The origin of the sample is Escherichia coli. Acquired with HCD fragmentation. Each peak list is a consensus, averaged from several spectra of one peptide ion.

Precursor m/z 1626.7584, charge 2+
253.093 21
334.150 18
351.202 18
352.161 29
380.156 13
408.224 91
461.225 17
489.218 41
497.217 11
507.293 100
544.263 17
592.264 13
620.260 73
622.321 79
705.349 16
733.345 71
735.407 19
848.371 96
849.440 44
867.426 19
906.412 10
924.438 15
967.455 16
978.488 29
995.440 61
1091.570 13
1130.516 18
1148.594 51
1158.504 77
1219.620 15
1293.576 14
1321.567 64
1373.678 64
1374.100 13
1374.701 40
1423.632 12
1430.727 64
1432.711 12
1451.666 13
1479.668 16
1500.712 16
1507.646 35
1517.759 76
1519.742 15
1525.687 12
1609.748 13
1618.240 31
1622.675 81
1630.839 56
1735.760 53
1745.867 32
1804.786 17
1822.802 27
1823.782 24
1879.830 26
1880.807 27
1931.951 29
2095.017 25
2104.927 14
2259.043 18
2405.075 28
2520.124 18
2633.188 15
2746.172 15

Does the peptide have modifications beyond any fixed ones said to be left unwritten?
No reportable modification.

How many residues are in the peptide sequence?
29 residues.

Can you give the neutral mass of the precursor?
3251.502 Da, obtained as 2 × (m/z − 1.00728).

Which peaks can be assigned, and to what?
253.093 -> b2 | 334.150 -> b3-H2O | 351.202 -> y3 | 352.161 -> b3 | 408.224 -> y4 | 461.225 -> a4 | 489.218 -> b4 | 497.217 -> internal HMID | 507.293 -> y5 | 592.264 -> a5 | 620.260 -> b5 | 622.321 -> y6 | 705.349 -> a6 | 733.345 -> b6 | 735.407 -> y7 | 848.371 -> b7 | 849.440 -> y8 | 967.455 -> a8 | 978.488 -> y9 | 995.440 -> b8 | 1091.570 -> y10 | 1130.516 -> a9 | 1148.594 -> y11 | 1158.504 -> b9 | 1219.620 -> y12 | 1293.576 -> a10 | 1321.567 -> b10 | 1430.727 -> y15 | 1451.666 -> b26^2 | 1479.668 -> a11 | 1500.712 -> y27^2 | 1507.646 -> b11 | 1517.759 -> y16 | 1618.240 -> prec-NH3^2 | 1622.675 -> b12 | 1630.839 -> y17 | 1735.760 -> b13 | 1745.867 -> y18 | 1804.786 -> b14-H2O | 1822.802 -> b14 | 1823.782 -> b14 13C | 1879.830 -> b15 | 1880.807 -> b15 13C | 1931.951 -> y19 | 2095.017 -> y20 | 2104.927 -> b18

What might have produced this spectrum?
HDVHMIDFYYWDISGPGAGLENIDVGFGK - 98%

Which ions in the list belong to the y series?
y3, y4, y5, y6, y7, y8, y9, y10, y11, y12, y15, y16, y17, y18, y19, y20 and y27.

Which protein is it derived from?
Maltoporin (lamB, P02943), residues 135 to 163.